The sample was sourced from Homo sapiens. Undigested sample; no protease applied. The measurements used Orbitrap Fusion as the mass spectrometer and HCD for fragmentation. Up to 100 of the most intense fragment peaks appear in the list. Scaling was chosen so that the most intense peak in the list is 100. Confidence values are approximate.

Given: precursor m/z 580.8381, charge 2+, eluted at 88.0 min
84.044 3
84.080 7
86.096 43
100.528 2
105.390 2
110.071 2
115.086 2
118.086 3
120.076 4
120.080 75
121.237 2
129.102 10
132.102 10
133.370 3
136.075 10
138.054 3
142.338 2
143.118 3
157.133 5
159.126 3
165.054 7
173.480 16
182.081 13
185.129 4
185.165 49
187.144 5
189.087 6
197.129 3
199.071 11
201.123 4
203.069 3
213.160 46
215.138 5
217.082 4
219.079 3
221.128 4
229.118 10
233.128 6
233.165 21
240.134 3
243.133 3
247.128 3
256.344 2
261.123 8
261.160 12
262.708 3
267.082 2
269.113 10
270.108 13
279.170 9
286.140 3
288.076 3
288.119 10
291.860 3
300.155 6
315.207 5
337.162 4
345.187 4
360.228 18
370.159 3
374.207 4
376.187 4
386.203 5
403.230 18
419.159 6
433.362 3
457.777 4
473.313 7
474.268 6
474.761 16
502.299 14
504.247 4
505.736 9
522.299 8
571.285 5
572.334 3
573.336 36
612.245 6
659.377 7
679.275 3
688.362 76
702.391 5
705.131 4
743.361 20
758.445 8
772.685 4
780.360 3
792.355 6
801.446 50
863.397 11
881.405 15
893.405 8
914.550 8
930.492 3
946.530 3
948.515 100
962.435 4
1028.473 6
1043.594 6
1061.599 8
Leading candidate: VLFLDAVREV (very high)
Modifications: none
Formula: C54H89N13O15
Calculated mass: 1159.6601 Da
Precursor error: +1.3 ppm
Intensity explained: 63%
Taxon: Homo sapiens
Measured neutral mass: 1159.662 Da
Peak identities:
118.086 y(1)
247.128 y(2)
403.230 y(3)
502.299 y(4)
573.336 y(5)
688.362 y(6)
801.446 y(7)
948.515 y(8)
474.761 y(8)++
1061.599 y(9)
213.160 b(2)
360.228 b(3)
473.313 b(4)
659.377 b(6)
758.445 b(7)
914.550 b(8)
457.777 b(8)++
1043.594 b(9)
522.299 b(9)++
229.118 y(2)-H2O
386.203 y(3)-NH3
185.165 a(2)
233.165 int LF-CO
261.160 int LF
286.140 int DAV
300.155 int LDA
376.187 int FLD
84.044 E-H2O immonium
86.096 L/I immonium
120.080 F immonium
Probable co-eluting peptide: KM(ox)LDFETFL, 2+, precursor 580.29. Ions: y(1) 132.102, y(2) 279.170, b(4) 504.247, b(6) 780.360, b(7) 881.405, b(8) 1028.473